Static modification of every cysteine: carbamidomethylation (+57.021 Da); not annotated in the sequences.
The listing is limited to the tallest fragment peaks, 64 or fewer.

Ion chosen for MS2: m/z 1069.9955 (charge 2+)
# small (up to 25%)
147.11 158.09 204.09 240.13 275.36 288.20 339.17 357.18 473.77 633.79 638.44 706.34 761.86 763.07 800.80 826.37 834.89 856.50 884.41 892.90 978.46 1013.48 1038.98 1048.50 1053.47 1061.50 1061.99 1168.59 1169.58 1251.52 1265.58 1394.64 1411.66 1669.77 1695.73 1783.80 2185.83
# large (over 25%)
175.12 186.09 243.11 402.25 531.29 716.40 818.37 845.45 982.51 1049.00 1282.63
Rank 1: [+43.0058]-AAGIDEQENWHEGKENIR
Estimated confidence: very high
Mods: carbamylation on the N-terminus; Error: -0.6 ppm; Matched intensity: 65%; Bond coverage: 14 of 17; Protein: Cytosol aminopeptidase (LAP3, P28838); Observed mass: 2137.976 Da; Stretches of unproven order: A1-A2, E6-Q7, G13-K14
Peak labels:
175.12: y1
288.20: y2
402.25: y3
531.29: y4
716.40: y6
845.45: y7
982.51: y8
1168.59: y9
1282.63: y10
1411.66: y11
706.34: y11++
834.89: y13++
1783.80: y14
186.09: b2
243.11: b3
1394.64: y11-NH3
761.86: y12-NH3++
826.37: y13-NH3++
158.09: a2
339.17: int(ENI-H2O)
357.18: int(ENI)
1169.58: y9 13C

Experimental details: The sample was prepared from Homo sapiens. The sample: material: lung tissue; clinical group: lung squamous cell carcinoma tumor; method: label-free LC-MS/MS, Q Exactive, basic reversed-phase fractionation; fraction: bRPLC fraction 12. Proteins were cut into peptides with trypsin. Fragmentation method: HCD.